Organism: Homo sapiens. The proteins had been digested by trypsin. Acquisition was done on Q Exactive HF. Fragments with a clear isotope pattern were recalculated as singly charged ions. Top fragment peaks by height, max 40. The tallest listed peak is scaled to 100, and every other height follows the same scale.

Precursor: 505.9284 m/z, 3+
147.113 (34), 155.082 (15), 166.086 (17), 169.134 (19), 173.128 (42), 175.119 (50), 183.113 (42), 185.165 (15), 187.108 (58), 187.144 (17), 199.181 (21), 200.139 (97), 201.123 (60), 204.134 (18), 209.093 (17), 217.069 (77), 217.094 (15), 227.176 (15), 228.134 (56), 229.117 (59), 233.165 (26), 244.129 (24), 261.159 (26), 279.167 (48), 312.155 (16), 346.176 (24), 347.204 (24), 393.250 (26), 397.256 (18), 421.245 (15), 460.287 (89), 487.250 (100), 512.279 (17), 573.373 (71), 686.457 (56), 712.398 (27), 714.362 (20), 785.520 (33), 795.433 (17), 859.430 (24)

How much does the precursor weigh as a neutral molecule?
Taking the proton mass 1.00728 off the m/z and then multiplying by 3 gives 1514.763 Da.

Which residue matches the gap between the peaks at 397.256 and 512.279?
A gap of 115.023 fits aspartate (D), residue mass 115.027.

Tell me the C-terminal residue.
Lysine [K].

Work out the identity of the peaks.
[(147.11, "y1 +K"), (397.26, "y3 +HL"), (512.28, "y4 +D"), (712.40, "y6 +SI"), (859.43, "y7 +M(+15.99)"), (229.12, "b2 +LD"), (795.43, "y7-CH4SO"), (201.12, "a2")]

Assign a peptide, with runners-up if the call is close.
LDVETVM(+15.99)SIDHLK
Match confidence: 99%
Alternative assignments: n/a

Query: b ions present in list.
b2.

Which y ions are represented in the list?
y1, y3, y4, y6 and y7.